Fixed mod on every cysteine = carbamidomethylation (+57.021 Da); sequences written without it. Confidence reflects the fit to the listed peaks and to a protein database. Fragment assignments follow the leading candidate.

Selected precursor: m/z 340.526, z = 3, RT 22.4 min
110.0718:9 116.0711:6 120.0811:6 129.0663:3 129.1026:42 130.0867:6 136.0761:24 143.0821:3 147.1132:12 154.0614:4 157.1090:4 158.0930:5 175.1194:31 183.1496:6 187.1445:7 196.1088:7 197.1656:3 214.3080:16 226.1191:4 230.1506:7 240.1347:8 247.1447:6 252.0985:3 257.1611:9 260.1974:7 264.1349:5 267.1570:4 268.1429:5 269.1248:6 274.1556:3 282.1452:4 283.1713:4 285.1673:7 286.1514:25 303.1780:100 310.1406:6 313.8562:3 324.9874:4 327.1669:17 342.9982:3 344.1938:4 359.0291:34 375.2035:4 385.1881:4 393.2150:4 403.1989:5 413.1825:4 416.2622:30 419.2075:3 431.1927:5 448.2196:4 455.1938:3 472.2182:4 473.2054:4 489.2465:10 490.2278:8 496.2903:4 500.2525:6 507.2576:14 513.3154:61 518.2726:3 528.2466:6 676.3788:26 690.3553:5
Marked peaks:
mz,ion
303.18,y2
513.32,y4
175.12,y1
416.26,y3
676.38,y5
286.15,y2-NH3
136.08,imm. Y
327.17,b3-NH3
507.26,b4
489.25,b4-H2O
257.16,y4 2+
490.23,b4-NH3
285.17,y2-H2O
230.15,TK internal
158.09,y1-NH3
393.22,TKY internal
496.29,y4-NH3
375.20,TKY-H2O internal
157.11,y1-H2O
344.19,b3
Possible identities:
1. NTKYPIQR | confident
Modifications: none; Formula: C45H74N14O13; Calculated monoisotopic mass: 1018.5560 Da; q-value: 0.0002; Observed mass: 1018.556 Da; Order not shown by the fragments: N1-K3

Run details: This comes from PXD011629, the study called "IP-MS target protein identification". Sample conditions: material: SDS-PAGE gel band of immunoprecipitate; treatment: immunoprecipitation with monoclonal antibody; extract: antibody pull-down, in-gel digest. The sample was digested using trypsin. Fragment ions were generated by HCD.